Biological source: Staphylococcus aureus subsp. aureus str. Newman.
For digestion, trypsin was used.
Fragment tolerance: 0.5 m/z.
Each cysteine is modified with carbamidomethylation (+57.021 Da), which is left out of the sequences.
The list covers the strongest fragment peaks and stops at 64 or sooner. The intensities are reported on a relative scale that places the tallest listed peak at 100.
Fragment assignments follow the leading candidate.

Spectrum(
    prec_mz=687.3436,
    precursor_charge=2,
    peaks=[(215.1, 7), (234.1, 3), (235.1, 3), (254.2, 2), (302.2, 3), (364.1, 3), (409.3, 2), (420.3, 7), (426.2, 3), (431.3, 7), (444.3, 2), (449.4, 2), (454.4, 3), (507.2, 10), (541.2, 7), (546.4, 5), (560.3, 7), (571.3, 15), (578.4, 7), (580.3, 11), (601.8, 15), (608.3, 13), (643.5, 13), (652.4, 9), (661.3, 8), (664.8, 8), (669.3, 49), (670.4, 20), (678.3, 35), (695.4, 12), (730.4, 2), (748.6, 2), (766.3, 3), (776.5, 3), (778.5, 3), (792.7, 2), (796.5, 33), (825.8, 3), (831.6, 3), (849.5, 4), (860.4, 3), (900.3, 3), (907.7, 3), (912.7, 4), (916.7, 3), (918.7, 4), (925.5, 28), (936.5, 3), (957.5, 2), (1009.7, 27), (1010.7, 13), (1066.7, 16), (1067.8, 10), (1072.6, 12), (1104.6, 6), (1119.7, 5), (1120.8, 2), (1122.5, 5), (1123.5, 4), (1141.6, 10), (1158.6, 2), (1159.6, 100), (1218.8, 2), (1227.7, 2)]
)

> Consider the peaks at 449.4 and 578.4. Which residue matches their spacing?
Subtraction gives 129.0, which matches the residue mass of glutamate (E) (129.0).

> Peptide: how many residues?
Its length is 13 residues.

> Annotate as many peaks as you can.
234.1 is y2 +SK, 420.3 is y4 +SV, 507.2 is y5 +S, 608.3 is y6 +T, 695.4 is y7 +S, 796.5 is y8 +T, 925.5 is y9 +E, 1072.6 is y10 +F, 1159.6 is y11 +S, 580.3 is y11^2, 215.1 is b2 +TI, 302.2 is b3 +S, 449.4 is b4 +F, 578.4 is b5 +E, 1227.7 is b12, 778.5 is y8-18, 1141.6 is y11-18, 571.3 is y11-18^2, 431.3 is b4-18, 560.3 is b5-18, 661.3 is b6-18, 849.5 is b8-18, 936.5 is b9-18, 678.3 is prec-18^2

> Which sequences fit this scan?
TISFETSTSSVSK
Match probability: 99%

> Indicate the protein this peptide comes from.
Aspartate carbamoyltransferase catalytic subunit (pyrB, A6QGA1), residues 66 to 78.

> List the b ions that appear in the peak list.
b2, b3, b4, b5 and b12.